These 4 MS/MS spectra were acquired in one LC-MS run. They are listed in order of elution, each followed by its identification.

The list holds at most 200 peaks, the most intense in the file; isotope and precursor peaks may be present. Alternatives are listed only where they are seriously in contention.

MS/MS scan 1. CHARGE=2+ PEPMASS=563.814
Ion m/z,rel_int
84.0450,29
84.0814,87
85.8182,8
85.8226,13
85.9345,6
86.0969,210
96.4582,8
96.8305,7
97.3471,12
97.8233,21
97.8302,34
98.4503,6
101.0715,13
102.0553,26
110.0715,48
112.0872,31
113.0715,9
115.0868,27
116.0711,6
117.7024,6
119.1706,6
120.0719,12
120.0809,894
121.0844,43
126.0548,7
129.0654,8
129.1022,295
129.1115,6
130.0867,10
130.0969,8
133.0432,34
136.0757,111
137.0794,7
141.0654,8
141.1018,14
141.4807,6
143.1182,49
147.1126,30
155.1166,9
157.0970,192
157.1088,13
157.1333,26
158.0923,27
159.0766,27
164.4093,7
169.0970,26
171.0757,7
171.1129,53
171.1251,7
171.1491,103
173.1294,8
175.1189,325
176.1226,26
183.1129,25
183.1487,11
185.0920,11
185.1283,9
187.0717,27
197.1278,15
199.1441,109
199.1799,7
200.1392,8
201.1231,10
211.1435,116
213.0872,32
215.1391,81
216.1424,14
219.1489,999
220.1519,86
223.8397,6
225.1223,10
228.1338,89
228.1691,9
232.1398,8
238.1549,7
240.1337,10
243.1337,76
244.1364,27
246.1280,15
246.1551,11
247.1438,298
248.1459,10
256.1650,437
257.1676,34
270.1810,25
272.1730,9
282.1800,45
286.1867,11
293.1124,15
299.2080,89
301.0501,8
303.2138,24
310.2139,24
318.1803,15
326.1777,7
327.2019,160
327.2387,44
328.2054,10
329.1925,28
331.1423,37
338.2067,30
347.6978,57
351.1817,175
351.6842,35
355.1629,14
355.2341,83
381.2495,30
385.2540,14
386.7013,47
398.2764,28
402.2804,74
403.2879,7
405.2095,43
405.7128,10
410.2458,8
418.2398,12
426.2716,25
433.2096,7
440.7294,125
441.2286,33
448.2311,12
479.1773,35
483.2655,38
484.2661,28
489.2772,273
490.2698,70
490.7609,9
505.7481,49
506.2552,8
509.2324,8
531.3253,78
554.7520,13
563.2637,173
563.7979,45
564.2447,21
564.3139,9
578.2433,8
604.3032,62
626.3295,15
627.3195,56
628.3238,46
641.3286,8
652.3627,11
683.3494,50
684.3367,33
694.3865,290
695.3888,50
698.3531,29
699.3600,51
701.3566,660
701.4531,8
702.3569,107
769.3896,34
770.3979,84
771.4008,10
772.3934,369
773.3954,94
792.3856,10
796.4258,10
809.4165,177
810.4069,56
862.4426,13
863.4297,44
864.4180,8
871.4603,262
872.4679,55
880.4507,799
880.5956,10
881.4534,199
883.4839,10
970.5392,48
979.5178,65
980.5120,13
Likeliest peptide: GVVVAPDAATAR - 0.99
Chemical formula: C48H83N15O16
Calculated mass: 1125.6142 Da
Residues whose order the peaks leave open: G1-V2, A9-T10
What each peak is:
  112.0872 Imm-R-NH3
  129.1022 a2
  157.0970 b2
  157.1088 y1-H2O
  158.0923 y1-NH3
  175.1189 y1
  176.1226 y1 iso1
  228.1691 a3
  238.1549 b3-H2O
  246.1551 y2
  256.1650 b3
  257.1676 b3 iso1
  270.1810 internal-VVA
  327.2387 a4
  329.1925 y3-H2O
  351.1817 y7²⁺
  351.6842 y7²⁺ iso1
  355.1629 internal-APDA
  355.2341 b4
  386.7013 y8²⁺
  398.2764 a5
  418.2398 y4
  426.2716 b5
  489.2772 y5
  604.3032 y6
  683.3494 y7-H2O
  684.3367 y7-NH3
  701.3566 y7
  702.3569 y7 iso1
  772.3934 y8
  773.3954 y8 iso1
  871.4603 y9
  872.4679 y9 iso1
  970.5392 y10
Likely interfering peptide: FVADYEVKR/2 at m/z 563.80, with b2 247.1438, y2 303.2138, b3 318.1803, y3 402.2804, b4 433.2096, y4 531.3253, y5 694.3865, y6 809.4165, y7 880.4507, y8 979.5178

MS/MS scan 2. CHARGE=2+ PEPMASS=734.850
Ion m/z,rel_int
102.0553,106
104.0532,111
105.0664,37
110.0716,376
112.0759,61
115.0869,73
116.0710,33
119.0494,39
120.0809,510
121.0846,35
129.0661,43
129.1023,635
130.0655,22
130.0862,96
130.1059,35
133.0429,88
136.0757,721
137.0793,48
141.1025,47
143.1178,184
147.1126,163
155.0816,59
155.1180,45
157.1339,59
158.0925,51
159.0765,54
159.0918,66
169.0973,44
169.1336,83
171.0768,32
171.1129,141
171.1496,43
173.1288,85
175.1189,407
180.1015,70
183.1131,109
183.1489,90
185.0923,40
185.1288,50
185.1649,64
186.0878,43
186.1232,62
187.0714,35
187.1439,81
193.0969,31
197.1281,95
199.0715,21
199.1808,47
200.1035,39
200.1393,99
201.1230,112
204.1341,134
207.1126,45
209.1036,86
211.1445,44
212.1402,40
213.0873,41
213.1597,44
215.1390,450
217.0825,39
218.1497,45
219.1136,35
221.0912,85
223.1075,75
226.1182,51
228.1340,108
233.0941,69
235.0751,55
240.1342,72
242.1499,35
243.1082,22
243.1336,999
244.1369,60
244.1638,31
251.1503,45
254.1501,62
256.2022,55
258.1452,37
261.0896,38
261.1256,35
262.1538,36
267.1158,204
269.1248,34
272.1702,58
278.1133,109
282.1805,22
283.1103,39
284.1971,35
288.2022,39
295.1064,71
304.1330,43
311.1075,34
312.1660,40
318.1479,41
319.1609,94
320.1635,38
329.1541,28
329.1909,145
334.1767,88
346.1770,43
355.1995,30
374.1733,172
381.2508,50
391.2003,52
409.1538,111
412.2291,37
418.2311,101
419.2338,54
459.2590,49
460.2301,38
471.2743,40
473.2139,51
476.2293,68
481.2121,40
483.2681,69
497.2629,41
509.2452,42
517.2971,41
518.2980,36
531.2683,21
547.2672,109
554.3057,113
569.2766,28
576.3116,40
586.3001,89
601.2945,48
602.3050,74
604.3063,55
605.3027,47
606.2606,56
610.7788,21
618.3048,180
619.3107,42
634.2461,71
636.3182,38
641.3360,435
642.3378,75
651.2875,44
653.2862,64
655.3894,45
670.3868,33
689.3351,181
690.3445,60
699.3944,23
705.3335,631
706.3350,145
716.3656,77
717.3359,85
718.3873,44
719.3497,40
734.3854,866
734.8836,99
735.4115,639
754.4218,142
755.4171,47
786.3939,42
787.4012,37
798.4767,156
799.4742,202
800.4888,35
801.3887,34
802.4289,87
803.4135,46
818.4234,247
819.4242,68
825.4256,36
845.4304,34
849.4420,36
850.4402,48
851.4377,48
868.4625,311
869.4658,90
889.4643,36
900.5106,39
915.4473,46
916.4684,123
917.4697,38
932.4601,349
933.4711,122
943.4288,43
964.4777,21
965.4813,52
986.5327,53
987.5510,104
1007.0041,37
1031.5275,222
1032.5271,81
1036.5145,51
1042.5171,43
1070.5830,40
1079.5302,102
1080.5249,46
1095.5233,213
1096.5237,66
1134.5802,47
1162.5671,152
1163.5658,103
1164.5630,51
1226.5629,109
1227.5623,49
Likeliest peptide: LEMYNLSAAM(ox)GPR - 0.99
Chemical formula: C62H101N17O20S2
Calculated mass: 1467.6850 Da
Residues whose order the peaks leave open: L1-E2
What each peak is:
  102.0553 Imm-E
  104.0532 Imm-M
  136.0757 Imm-Y
  137.0793 Imm-Y iso1
  158.0925 y1-NH3
  175.1189 y1
  215.1390 a2
  243.1336 b2
  244.1369 b2 iso1
  272.1702 y2
  312.1660 y3-NH3
  329.1909 y3
  346.1770 a3
  374.1733 b3
  391.2003 internal-YNL
  409.1538 internal-MYN
  412.2291 y4-CH4SO
  476.2293 y4
  483.2681 y5-CH4SO
  547.2672 y5
  554.3057 y6-CH4SO
  618.3048 y6
  619.3107 y6 iso1
  634.2461 b5-NH3
  641.3360 y7-CH4SO
  642.3378 y7-CH4SO iso1
  705.3335 y7
  706.3350 y7 iso1
  754.4218 y8-CH4SO
  801.3887 y8-NH3
  818.4234 y8
  819.4242 y8 iso1
  868.4625 y9-CH4SO
  869.4658 y9-CH4SO iso1
  932.4601 y9
  933.4711 y9 iso1
  1031.5275 y10-CH4SO
  1032.5271 y10-CH4SO iso1
  1095.5233 y10
  1096.5237 y10 iso1
  1162.5671 y11-CH4SO
  1163.5658 y11-CH4SO iso1
  1164.5630 y11-CH4SO iso2
  1226.5629 y11
  1227.5623 y11 iso1

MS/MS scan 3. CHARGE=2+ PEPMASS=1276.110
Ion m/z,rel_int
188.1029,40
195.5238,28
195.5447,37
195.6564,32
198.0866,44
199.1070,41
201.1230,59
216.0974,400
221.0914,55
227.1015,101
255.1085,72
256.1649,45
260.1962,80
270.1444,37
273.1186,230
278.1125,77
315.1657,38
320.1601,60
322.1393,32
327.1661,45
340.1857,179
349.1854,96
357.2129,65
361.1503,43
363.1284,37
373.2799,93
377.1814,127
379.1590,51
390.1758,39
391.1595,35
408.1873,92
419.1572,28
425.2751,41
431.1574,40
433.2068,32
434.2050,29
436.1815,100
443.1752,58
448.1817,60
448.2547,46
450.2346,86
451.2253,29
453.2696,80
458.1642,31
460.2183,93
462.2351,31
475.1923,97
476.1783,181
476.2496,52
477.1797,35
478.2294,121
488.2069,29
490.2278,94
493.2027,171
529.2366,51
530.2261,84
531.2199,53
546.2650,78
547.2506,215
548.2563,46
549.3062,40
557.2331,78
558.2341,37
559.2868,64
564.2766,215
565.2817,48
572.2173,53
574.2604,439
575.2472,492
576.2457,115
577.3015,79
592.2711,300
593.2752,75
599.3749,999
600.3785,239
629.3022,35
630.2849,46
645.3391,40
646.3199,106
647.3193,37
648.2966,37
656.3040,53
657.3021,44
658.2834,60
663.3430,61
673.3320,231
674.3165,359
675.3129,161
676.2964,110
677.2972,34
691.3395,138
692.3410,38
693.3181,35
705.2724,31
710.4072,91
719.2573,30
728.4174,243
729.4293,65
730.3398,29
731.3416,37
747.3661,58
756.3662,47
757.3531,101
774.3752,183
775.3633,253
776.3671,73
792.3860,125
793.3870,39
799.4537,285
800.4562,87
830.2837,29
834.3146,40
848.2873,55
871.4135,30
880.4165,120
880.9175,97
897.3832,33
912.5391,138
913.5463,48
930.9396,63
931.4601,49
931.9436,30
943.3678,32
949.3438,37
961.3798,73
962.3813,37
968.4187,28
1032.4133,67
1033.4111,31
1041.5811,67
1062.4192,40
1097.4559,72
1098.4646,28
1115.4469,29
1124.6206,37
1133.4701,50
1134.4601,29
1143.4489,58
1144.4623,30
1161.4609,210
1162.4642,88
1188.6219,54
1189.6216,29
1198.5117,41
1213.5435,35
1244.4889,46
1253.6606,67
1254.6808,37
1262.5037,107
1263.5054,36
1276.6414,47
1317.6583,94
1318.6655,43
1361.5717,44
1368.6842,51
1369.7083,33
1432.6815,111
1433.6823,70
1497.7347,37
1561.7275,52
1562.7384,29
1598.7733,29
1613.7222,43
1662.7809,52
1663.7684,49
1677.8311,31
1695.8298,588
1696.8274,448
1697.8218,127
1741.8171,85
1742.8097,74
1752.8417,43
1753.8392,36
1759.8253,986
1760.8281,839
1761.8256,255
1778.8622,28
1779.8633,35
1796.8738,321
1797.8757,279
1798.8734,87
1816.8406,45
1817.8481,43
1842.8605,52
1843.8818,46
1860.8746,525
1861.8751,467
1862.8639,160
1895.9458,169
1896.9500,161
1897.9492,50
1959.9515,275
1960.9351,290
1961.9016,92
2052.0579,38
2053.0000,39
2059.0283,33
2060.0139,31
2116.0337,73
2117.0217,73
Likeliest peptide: NTGYGVVTPTEDEM(ox)ELAEPELIK - 0.99
Chemical formula: C110H175N25O42S
Calculated mass: 2550.2047 Da
Residues whose order the peaks leave open: N1-T2, P19-E20, I22-K23
What each peak is:
  188.1029 a2
  198.0866 b2-H2O
  199.1070 internal-TP
  201.1230 internal-VT
  216.0974 b2
  221.0914 internal-GY
  227.1015 internal-EP
  255.1085 b3-H2O
  256.1649 internal-GVV
  260.1962 y2
  273.1186 b3
  278.1125 internal-GYG
  320.1601 internal-YGV
  322.1393 internal-TGY
  340.1857 internal-PEL
  357.2129 internal-GVVT
  373.2799 y3
  377.1814 internal-GYGV
  379.1590 internal-TGYG
  408.1873 a4
  419.1572 b4-NH3
  436.1815 b4
  443.1752 internal-PTED
  453.2696 internal-PELI
  475.1923 b5-H2O
  476.1783 b5-NH3
  477.1797 b5-NH3 iso1
  493.2027 b5
  564.2766 a6
  565.2817 a6 iso1
  572.2173 internal-PTEDE
  574.2604 b6-H2O
  575.2472 b6-NH3
  576.2457 b6-NH3 iso1
  592.2711 b6
  593.2752 b6 iso1
  599.3749 y5
  600.3785 y5 iso1
  663.3430 a7
  673.3320 b7-H2O
  674.3165 b7-NH3
  691.3395 b7
  692.3410 b7 iso1
  710.4072 y6-H2O
  719.2573 internal-PTEDEM(ox)
  728.4174 y6
  774.3752 b8-H2O
  775.3633 b8-NH3
  776.3671 b8-NH3 iso1
  792.3860 b8
  793.3870 b8 iso1
  799.4537 y7
  800.4562 y7 iso1
  880.4165 y15²⁺
  880.9175 y15²⁺ iso1
  912.5391 y8
  913.5463 y8 iso1
  930.9396 y16²⁺
  1041.5811 y9
  1124.6206 y10-CH4SO
  1188.6219 y10
  1189.6216 y10 iso1
  1253.6606 y11-CH4SO
  1317.6583 y11
  1318.6655 y11 iso1
  1368.6842 y12-CH4SO
  1432.6815 y12
  1433.6823 y12 iso1
  1497.7347 y13-CH4SO
  1561.7275 y13
  1562.7384 y13 iso1
  1598.7733 y14-CH4SO
  1662.7809 y14
  1695.8298 y15-CH4SO
  1696.8274 y15-CH4SO iso1
  1697.8218 y15-CH4SO iso2
  1741.8171 y15-H2O
  1742.8097 y15-H2O iso1
  1759.8253 y15
  1760.8281 y15 iso1
  1761.8256 y15 iso2
  1796.8738 y16-CH4SO
  1797.8757 y16-CH4SO iso1
  1798.8734 y16-CH4SO iso2
  1842.8605 y16-H2O
  1860.8746 y16
  1861.8751 y16 iso1
  1862.8639 y16 iso2
  1895.9458 y17-CH4SO
  1896.9500 y17-CH4SO iso1
  1897.9492 y17-CH4SO iso2
  1959.9515 y17
  2116.0337 y19
  2117.0217 y19 iso1

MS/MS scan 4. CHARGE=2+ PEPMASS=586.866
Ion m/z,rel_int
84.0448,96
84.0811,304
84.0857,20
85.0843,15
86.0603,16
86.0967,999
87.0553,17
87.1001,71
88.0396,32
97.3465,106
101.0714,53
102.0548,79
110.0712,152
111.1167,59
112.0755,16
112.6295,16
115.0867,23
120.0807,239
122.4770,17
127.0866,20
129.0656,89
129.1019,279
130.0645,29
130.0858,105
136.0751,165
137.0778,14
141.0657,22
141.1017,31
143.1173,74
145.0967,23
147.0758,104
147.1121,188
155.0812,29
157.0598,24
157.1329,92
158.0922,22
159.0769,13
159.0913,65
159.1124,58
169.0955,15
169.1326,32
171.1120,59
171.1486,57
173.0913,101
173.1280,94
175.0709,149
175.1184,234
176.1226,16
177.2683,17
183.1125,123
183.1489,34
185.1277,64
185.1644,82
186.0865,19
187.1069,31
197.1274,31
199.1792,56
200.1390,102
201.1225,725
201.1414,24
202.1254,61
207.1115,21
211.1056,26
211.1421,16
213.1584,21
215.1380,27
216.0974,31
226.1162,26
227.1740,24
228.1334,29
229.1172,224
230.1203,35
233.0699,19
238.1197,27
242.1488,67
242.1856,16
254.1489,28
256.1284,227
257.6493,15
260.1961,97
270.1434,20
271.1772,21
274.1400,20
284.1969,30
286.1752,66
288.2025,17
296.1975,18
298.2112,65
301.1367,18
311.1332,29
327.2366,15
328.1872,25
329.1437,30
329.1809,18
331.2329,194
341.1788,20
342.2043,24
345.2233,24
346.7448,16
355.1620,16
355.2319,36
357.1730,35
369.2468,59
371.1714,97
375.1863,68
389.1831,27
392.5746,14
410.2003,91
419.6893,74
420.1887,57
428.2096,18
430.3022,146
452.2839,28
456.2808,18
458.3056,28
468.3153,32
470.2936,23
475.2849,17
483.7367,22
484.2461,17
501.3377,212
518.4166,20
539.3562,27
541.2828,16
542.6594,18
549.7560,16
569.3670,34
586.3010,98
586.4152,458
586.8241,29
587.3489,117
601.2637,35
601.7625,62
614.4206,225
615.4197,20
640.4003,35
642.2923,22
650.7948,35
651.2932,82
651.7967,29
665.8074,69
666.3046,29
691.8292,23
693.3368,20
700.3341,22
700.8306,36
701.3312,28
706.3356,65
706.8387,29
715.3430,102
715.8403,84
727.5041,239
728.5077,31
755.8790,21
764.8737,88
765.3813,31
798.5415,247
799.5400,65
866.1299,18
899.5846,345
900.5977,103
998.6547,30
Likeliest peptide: SSVTALLAVALK - 0.99
Chemical formula: C53H97N13O16
Calculated mass: 1171.7176 Da
Residues whose order the peaks leave open: none
What each peak is:
  84.0811 Imm-K-NH3
  85.0843 Imm-K-NH3 iso1
  86.0967 Imm-L/I
  87.1001 Imm-L/I iso1
  129.1019 y1-H2O
  130.0858 y1-NH3
  147.0758 a2
  147.1121 y1
  157.0598 b2-H2O
  175.0709 b2
  242.1488 internal-AVA
  242.1856 y2-H2O
  256.1284 b3-H2O
  260.1961 y2
  274.1400 b3
  284.1969 internal-LAV
  286.1752 internal-TAL
  298.2112 internal-ALL
  331.2329 y3
  355.2319 internal-LAVA
  357.1730 b4-H2O
  369.2468 internal-ALLA
  375.1863 b4
  428.2096 b5-H2O
  430.3022 y4
  501.3377 y5
  614.4206 y6
  615.4197 y6 iso1
  727.5041 y7
  728.5077 y7 iso1
  798.5415 y8
  799.5400 y8 iso1
  899.5846 y9
  998.6547 y10

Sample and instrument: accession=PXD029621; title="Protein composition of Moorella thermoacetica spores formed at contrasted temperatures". The analysed material came from Moorella thermoacetica ATCC 39073. The study asks how sporulation temperature affects the structure and protein composition of Moorella thermoacetica spores. Spores were produced at the optimal (55 °C) or low-limit (45 °C) temperature, and total spore protein extracts were compared by label-free shotgun proteomics on three biological replicates per temperature. Recorded for this sample: strain: ATCC 39073; material: spores; treatment: sporulation at 55 °C; medium: meat liver agar; extract: total spore protein extract. Proteins were subjected to digestion with trypsin. The instrument was Exactive Plus, and the fragmentation method was HCD.